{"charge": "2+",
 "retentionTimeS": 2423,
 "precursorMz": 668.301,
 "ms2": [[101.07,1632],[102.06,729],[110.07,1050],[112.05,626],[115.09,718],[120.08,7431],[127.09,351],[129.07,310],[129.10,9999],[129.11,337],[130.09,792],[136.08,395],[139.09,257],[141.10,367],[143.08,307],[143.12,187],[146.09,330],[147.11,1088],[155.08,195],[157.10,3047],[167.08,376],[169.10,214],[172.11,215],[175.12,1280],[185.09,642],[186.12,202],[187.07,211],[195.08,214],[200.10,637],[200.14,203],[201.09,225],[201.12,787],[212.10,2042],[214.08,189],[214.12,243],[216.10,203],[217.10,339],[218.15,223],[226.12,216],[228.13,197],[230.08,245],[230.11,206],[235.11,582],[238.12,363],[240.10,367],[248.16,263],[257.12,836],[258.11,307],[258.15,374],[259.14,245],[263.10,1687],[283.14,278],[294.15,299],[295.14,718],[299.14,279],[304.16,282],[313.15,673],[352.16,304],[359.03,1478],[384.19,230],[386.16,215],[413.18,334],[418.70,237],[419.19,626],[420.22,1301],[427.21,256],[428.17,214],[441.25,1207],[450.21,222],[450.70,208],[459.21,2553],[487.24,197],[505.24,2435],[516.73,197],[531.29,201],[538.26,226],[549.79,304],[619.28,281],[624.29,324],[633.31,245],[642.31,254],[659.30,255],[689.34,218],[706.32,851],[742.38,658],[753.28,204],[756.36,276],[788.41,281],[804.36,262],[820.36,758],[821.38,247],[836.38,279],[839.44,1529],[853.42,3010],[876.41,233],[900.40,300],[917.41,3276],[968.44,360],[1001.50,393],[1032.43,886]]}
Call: GVFDPNSNPNM(ox)K - very strong
Modifications: oxidation on M11; Elemental formula: C56H86N16O20S; Theoretical neutral mass: 1334.5925 Da; Bond coverage: 9 of 11; Protein's organism: Chlorella vulgaris; Observed mass: 1334.587 Da; Order not fixed by the main ion series: G1-V2, P9-N10
Fragment ions:
120.08,imm(F)
129.10,a(2)
130.09,y(1)-NH3
139.09,b(2)-H2O
147.11,y(1)
157.10,b(2)
212.10,internal PN
235.11,internal FD-CO
263.10,internal FD
294.15,y(2)
299.14,internal PNS
304.16,b(3)
413.18,internal PNSN
419.19,b(4)
427.21,y(8)-CH4SO++
450.21,y(8)-H2O++
450.70,y(8)-NH3++
459.21,y(8)++
505.24,y(4)
619.28,y(5)
659.30,precursor-H2O++
706.32,y(6)
756.36,y(7)-CH4SO
820.36,y(7)
853.42,y(8)-CH4SO
900.40,y(8)-NH3
917.41,y(8)
968.44,y(9)-CH4SO

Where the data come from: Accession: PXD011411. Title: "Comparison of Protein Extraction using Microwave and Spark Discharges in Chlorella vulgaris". The origin of the sample is Chlorella vulgaris. The study compares protein extraction from the green alga Chlorella vulgaris by classical microwave treatment and by a self-developed spark discharge (plasma), and looks at protein modifications to judge which method is gentler. Proteins were recovered from the supernatant and the pellet, processed either directly after treatment or after 2 h incubation on ice. The protein sample was treated with trypsin for digestion. Measured on Q Exactive (HCD).